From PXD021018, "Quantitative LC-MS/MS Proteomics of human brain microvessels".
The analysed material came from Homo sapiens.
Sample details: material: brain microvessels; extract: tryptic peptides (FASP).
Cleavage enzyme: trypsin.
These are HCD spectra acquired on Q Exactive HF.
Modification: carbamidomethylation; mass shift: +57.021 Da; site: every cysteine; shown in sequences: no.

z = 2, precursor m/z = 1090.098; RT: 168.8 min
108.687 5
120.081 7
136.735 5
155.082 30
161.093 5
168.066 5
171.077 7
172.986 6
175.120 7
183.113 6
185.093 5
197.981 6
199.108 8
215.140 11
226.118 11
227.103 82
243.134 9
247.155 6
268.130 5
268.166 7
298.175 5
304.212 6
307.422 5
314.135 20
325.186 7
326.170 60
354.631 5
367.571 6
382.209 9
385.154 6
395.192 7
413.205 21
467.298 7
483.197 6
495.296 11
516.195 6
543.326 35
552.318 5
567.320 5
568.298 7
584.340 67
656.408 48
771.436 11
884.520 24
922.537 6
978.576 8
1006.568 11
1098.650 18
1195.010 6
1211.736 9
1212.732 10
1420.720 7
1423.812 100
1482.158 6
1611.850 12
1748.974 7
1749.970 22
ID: EITSPEVPDLTIIDLPGITR
How sure: confident, 99%
Competing matches: none found
Elemental formula: C97H163N23O33; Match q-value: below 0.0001; Taxon: Homo sapiens; Measured neutral mass: 2178.181 Da
Labelled peaks:
108.687 5 ?
120.081 7 ?
136.735 5 ?
155.082 30 internal PG
161.093 5 ?
168.066 5 ?
171.077 7 ?
172.986 6 ?
175.120 7 y1
183.113 6 ?
185.093 5 internal SP
197.981 6 ?
199.108 8 internal PE-CO
215.140 11 a2
226.118 11 ?
227.103 82 internal PE
243.134 9 b2
247.155 6 ?
268.130 5 ?
268.166 7 internal LPG
298.175 5 ?
304.212 6 ?
307.422 5 ?
314.135 20 internal SPE
325.186 7 ?
326.170 60 b3-H2O
354.631 5 ?
367.571 6 ?
382.209 9 ?
385.154 6 ?
395.192 7 ?
413.205 21 b4-H2O
467.298 7 ?
483.197 6 ?
495.296 11 ?
516.195 6 ?
543.326 35 y5
552.318 5 ?
567.320 5 ?
568.298 7 ?
584.340 67 ?
656.408 48 y6
771.436 11 y7
884.520 24 y8
922.537 6 ?
978.576 8 ?
1006.568 11 ?
1098.650 18 y10
1195.010 6 ?
1211.736 9 y11
1212.732 10 y11 iso1
1420.720 7 ?
1423.812 100 y13
1482.158 6 ?
1611.850 12 ?
1748.974 7 y16
1749.970 22 ?